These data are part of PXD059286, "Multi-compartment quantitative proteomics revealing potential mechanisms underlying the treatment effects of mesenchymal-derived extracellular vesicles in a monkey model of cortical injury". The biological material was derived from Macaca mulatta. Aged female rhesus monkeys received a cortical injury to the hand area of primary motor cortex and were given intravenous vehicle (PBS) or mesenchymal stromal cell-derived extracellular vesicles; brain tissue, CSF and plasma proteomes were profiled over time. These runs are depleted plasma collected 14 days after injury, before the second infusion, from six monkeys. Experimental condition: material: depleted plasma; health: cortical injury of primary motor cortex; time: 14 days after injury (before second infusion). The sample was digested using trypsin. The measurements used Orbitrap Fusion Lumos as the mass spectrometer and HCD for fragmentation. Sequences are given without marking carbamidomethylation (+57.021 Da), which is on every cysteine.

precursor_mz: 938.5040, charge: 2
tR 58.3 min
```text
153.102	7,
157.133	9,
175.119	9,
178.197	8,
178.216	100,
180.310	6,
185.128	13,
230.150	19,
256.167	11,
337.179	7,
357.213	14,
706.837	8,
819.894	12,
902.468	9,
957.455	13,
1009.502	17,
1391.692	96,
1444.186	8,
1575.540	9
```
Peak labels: 157.133 is a_2; 175.119 is y_1; 185.128 is b_2; 230.150 is int TK; 256.167 is b_3; 357.213 is b_4; 1009.502 is y_11; 1391.692 is y_15
Proposed peptides:
1) ALATKPGLDTYSLGGGGAAR (0.90)
Monoisotopic mass: 1874.9850 Da
Intensity explained: 50%
Backbone bonds with an ion: 6 of 19
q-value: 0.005
Measured neutral mass: 1874.993 Da
Stretches of unproven order: A1-L2, P6-D9, T10-A19